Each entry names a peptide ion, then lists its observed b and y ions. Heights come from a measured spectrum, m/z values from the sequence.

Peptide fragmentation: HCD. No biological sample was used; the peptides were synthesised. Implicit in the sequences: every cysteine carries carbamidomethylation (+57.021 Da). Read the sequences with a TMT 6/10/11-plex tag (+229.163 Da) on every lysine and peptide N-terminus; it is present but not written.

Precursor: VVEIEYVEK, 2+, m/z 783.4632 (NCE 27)
329.239 (I=92) b(1)
376.276 (I=100) y(1)
428.307 (I=44) b(2)
505.318 (I=32) y(2)
557.350 (I=55) b(3)
604.387 (I=23) y(3)
670.434 (I=32) b(4)
767.450 (I=44) y(4)
799.476 (I=42) b(5)
896.493 (I=39) y(5)
962.540 (I=20) b(6)
1009.577 (I=24) y(6)
1061.608 (I=13) b(7)
1138.619 (I=23) y(7)
1190.651 (I=15) b(8)
1237.688 (I=42) y(8)

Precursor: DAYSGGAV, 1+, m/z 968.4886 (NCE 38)
189.123 (I=1) y(2)
345.197 (I=100) b(1)
416.234 (I=94) b(2)
579.298 (I=56) b(3)
624.299 (I=1) y(7)
666.330 (I=29) b(4)
723.351 (I=21) b(5)
780.373 (I=35) b(6)
851.410 (I=12) b(7)

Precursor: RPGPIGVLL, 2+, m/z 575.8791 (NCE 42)
132.102 (I=11) y(1)
245.186 (I=30) y(2)
319.203 (I=11) b(4)^2
344.254 (I=24) y(3)
375.745 (I=10) b(5)^2
386.271 (I=24) b(1)
404.256 (I=100) b(6)^2
453.790 (I=62) b(7)^2
510.332 (I=20) b(8)^2
540.346 (I=3) b(3)
611.413 (I=1) y(6)
637.398 (I=2) b(4)
750.482 (I=4) b(5)
765.487 (I=6) y(8)
807.504 (I=42) b(6)
906.572 (I=18) b(7)
1019.656 (I=2) b(8)

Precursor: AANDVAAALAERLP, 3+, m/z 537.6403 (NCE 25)
116.071 (I=31) y(1)
229.155 (I=6) y(2)
349.713 (I=18) y(6)^2
385.256 (I=10) y(3)
514.298 (I=51) y(4)
585.336 (I=100) y(5)
601.314 (I=49) b(4)
691.883 (I=40) b(12)^2
698.420 (I=58) y(6)
700.383 (I=35) b(5)
748.425 (I=88) b(13)^2
769.457 (I=29) y(7)
771.420 (I=26) b(6)
840.494 (I=18) y(8)
842.457 (I=18) b(7)
911.531 (I=17) y(9)
913.494 (I=32) b(8)

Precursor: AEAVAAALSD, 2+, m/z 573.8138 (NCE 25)
134.045 (I=3) y(1)
221.077 (I=37) y(2)
334.161 (I=9) y(3)
405.198 (I=2) y(4)
476.235 (I=1) y(5)
501.287 (I=3) b(3)
600.355 (I=9) b(4)
671.393 (I=19) b(5)
742.430 (I=33) b(6)
813.467 (I=100) b(7)
926.551 (I=21) b(8)

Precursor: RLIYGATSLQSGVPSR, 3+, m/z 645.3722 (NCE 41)
175.119 (I=51) y(1)
180.106 (I=4) y(3)^2
193.639 (I=19) b(1)^2
250.181 (I=8) b(2)^2
262.151 (I=7) y(2)
306.723 (I=7) b(3)^2
359.204 (I=71) y(3)
386.271 (I=16) b(1)
388.255 (I=9) b(4)^2
416.766 (I=33) b(5)^2
452.284 (I=30) b(6)^2
458.272 (I=9) y(4)
499.355 (I=6) b(2)
502.808 (I=37) b(7)^2
515.294 (I=49) y(5)
546.324 (I=46) b(8)^2
602.326 (I=100) y(6)
602.866 (I=10) b(9)^2
612.439 (I=7) b(3)
666.896 (I=13) b(10)^2
710.411 (I=4) b(11)^2
730.384 (I=59) y(7)
738.922 (I=4) b(12)^2
775.503 (I=6) b(4)
832.524 (I=18) b(5)
843.468 (I=20) y(8)
880.499 (I=2) b(15)^2
903.561 (I=13) b(6)
930.500 (I=19) y(9)
1004.609 (I=7) b(7)
1031.548 (I=7) y(10)
1091.641 (I=14) b(8)
1102.585 (I=2) y(11)
1159.607 (I=6) y(12)
1204.725 (I=4) b(9)
1322.670 (I=2) y(13)
1435.754 (I=1) y(14)
1476.837 (I=1) b(12)

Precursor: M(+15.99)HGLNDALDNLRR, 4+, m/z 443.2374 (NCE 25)
175.119 (I=10) y(1)
257.636 (I=37) b(2)^2
279.677 (I=47) y(4)^2
286.147 (I=49) b(3)^2
337.191 (I=4) y(5)^2
342.689 (I=12) b(4)^2
377.206 (I=4) b(1)
393.733 (I=6) y(6)^2
399.710 (I=8) b(5)^2
419.562 (I=2) y(11)^3
429.251 (I=35) y(7)^2
457.224 (I=14) b(6)^2
465.248 (I=2) y(12)^3
486.765 (I=24) y(8)^2
492.742 (I=10) b(7)^2
514.265 (I=12) b(2)
532.610 (I=2) b(12)^3
543.786 (I=100) y(9)^2
549.284 (I=8) b(8)^2
558.347 (I=4) y(4)
571.286 (I=8) b(3)
600.328 (I=24) y(10)^2
606.798 (I=8) b(9)^2
628.839 (I=41) y(11)^2

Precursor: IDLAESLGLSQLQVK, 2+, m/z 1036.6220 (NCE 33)
343.254 (I=38) b(1)
376.276 (I=97) y(1)
458.281 (I=100) b(2)
475.344 (I=43) y(2)
571.365 (I=34) b(3)
603.403 (I=35) y(3)
642.402 (I=36) b(4)
716.487 (I=19) y(4)
771.445 (I=38) b(5)
844.545 (I=9) y(5)
858.477 (I=22) b(6)
931.577 (I=22) y(6)
971.561 (I=19) b(7)
1044.661 (I=7) y(7)
1101.683 (I=24) y(8)
1141.667 (I=12) b(9)
1214.767 (I=6) y(9)
1228.699 (I=5) b(10)
1301.799 (I=11) y(10)
1356.757 (I=4) b(11)
1430.842 (I=6) y(11)
1469.841 (I=3) b(12)
1501.879 (I=5) y(12)
1597.900 (I=3) b(13)
1614.963 (I=3) y(13)
1696.968 (I=2) b(14)
1729.990 (I=2) y(14)

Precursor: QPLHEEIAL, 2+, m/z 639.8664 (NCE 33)
203.139 (I=2) y(2)
353.216 (I=15) b(4)^2
358.229 (I=4) b(1)
417.737 (I=26) b(5)^2
482.258 (I=100) b(6)^2
538.801 (I=24) b(7)^2
568.366 (I=10) b(3)
574.308 (I=13) y(5)
705.424 (I=5) b(4)
834.467 (I=2) b(5)
963.510 (I=2) b(6)

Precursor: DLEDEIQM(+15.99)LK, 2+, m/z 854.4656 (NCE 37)
345.197 (I=74) b(1)
376.276 (I=82) y(1)
458.281 (I=25) b(2)
489.360 (I=34) y(2)
587.324 (I=39) b(3)
636.395 (I=7) y(3)
702.351 (I=100) b(4)
764.454 (I=6) y(4)
831.393 (I=88) b(5)
877.538 (I=4) y(5)
944.477 (I=50) b(6)
1006.580 (I=5) y(6)
1072.536 (I=45) b(7)
1121.607 (I=4) y(7)
1219.571 (I=4) b(8)
1250.650 (I=3) y(8)
1332.655 (I=4) b(9)
1363.734 (I=3) y(9)

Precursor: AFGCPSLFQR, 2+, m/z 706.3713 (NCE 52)
175.119 (I=80) y(1)
301.207 (I=100) b(1)
303.178 (I=12) y(2)
448.276 (I=54) b(2)
450.246 (I=7) y(3)
505.297 (I=65) b(3)
563.330 (I=4) y(4)
650.362 (I=1) y(5)
665.328 (I=50) b(4)
747.415 (I=6) y(6)
762.381 (I=3) b(5)
849.413 (I=7) b(6)